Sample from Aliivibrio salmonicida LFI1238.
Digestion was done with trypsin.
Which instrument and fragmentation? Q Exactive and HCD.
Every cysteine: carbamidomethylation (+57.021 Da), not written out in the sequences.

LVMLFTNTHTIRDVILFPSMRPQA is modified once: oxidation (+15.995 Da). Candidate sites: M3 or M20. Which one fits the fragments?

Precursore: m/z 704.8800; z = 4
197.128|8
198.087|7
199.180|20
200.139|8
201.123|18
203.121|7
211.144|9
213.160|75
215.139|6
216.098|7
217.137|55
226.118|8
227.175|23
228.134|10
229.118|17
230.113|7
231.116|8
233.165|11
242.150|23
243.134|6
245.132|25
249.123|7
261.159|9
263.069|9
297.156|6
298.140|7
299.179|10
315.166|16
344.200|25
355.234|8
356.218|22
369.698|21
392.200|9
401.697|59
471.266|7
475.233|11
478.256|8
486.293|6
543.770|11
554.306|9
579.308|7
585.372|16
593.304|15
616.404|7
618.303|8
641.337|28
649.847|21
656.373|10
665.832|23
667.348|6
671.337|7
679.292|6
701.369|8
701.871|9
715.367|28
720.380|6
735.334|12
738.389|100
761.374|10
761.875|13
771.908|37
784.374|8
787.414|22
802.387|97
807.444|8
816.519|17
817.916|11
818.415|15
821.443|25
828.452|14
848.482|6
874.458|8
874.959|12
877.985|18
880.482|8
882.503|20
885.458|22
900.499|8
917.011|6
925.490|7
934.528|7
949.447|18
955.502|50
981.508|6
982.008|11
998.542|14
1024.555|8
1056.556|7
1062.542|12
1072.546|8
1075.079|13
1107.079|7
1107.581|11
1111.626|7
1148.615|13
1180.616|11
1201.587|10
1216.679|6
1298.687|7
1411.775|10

The assignment to M20 agrees with y7 2+ at 401.697, y19 3+ at 738.389 and y7 at 802.387, while the assignment to M3 does not. The modification is placed on M20, which gives LVMLFTNTHTIRDVILFPSM(+15.99)RPQA.

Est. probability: 99%
Peak identities: y3 315.17 | y4 471.27 | y5 618.30 | y7 802.39 | y7 2+ 401.70 | y8 2+ 475.23 | y9 1062.54 | y15 2+ 880.48 | y18 2+ 1056.56 | y19 2+ 1107.08 | y19 3+ 738.39 | y20 2+ 1180.62 | y20 3+ 787.41 | b2 213.16 | b3 344.20 | b13 2+ 771.91 | b14 2+ 821.44 | b15 2+ 877.99 | b16 2+ 934.53 | y3-H2O 297.16 | y3-NH3 298.14 | y5-CH4SO 554.31 | y6-CH4SO 641.34 | y7-H2O 784.37 | y7-CH4SO 2+ 369.70 | y8-CH4SO 885.46 | y9-CH4SO 998.54 | y10-CH4SO 1111.63 | y10-H2O 2+ 579.31 | y15-CH4SO 2+ 848.48 | y18-CH4SO 2+ 1024.56 | y19-CH4SO 2+ 1075.08 | y20-CH4SO 2+ 1148.62 | internal MLF 392.20 | y19 2+ isotope 1107.58